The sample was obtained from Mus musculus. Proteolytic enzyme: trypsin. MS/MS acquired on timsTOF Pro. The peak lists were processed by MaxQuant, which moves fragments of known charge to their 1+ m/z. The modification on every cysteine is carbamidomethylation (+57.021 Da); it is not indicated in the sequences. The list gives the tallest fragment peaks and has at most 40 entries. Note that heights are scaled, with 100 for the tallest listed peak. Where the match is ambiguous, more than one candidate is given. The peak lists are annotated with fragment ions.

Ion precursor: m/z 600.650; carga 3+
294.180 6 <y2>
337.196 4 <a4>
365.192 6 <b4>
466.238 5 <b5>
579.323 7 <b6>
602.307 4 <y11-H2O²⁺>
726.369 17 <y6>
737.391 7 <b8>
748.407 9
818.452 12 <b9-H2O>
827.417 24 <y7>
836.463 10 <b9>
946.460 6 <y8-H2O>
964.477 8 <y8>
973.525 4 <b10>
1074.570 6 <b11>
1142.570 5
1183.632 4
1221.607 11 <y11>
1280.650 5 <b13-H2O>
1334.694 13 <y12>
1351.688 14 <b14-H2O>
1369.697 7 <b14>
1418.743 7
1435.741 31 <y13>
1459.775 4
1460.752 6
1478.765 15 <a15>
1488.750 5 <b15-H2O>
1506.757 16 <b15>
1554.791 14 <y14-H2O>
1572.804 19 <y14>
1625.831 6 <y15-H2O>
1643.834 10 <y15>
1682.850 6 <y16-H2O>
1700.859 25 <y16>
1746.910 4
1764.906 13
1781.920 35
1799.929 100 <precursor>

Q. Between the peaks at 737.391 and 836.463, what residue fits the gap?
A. Difference 99.072, in line with valine (V) (residue mass 99.068).

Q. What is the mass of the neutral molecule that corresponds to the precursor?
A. 1798.928 Da, from (m/z − 1.00728) × 3.

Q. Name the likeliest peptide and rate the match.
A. VGAHTLGTVHTHSAHFK - 0.99

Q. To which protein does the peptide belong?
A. Amine oxidase [copper-containing] 3 (Aoc3, O70423), residues 511 to 527.